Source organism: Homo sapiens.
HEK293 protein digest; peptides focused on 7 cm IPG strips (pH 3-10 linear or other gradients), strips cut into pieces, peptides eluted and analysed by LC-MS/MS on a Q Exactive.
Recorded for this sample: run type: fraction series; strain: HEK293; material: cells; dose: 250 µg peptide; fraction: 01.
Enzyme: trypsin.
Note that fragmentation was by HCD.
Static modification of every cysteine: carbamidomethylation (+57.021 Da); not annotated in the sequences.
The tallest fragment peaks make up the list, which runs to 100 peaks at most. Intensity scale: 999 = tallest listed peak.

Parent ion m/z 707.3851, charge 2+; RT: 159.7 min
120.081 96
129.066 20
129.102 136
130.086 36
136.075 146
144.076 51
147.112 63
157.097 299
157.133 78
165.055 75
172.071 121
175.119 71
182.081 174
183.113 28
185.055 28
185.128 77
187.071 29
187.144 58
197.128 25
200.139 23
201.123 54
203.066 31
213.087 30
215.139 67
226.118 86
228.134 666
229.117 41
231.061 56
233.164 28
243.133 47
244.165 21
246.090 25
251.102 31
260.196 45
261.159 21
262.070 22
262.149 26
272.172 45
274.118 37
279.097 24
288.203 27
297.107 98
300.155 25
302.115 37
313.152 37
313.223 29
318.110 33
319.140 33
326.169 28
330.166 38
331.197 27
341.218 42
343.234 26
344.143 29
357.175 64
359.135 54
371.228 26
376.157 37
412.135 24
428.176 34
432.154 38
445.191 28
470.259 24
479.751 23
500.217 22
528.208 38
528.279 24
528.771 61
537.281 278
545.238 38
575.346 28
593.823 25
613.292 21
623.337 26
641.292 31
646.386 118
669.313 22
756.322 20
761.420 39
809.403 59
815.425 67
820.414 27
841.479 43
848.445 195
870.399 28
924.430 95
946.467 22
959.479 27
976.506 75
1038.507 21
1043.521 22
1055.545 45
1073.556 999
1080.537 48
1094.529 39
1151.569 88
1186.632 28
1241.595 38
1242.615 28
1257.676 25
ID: (carb)-LALPQSDASLLSR (99%)
Formula: C60H104N18O21
Precursor error: -4.7 ppm
Source protein: HEAT repeat-containing protein 1 (HEATR1, Q9H583)
Protein positions: 11-23
Marked peaks: 129.102 = a1, 157.097 = b1, 157.133 = internal-AL-CO, 175.119 = y1, 183.113 = internal-SL-H2O, 185.055 = internal-SD-H2O, 185.128 = internal-AL, 187.071 = internal-DA, 200.139 = a2, 201.123 = internal-SL, 203.066 = internal-SD, 226.118 = internal-PQ, 228.134 = b2, 262.149 = y2, 313.152 = internal-PQS, 313.223 = a3, 341.218 = b3, 428.176 = internal-PQSD, 479.751 = y9-H2O++, 528.279 = y10-H2O++, 528.771 = y10-NH3++, 537.281 = y10++, 575.346 = y5, 593.823 = y11++, 646.386 = y6, 761.420 = y7, 848.445 = y8, 959.479 = y9-NH3, 976.506 = y9, 1055.545 = y10-H2O, 1073.556 = y10, 1186.632 = y11, 1257.676 = y12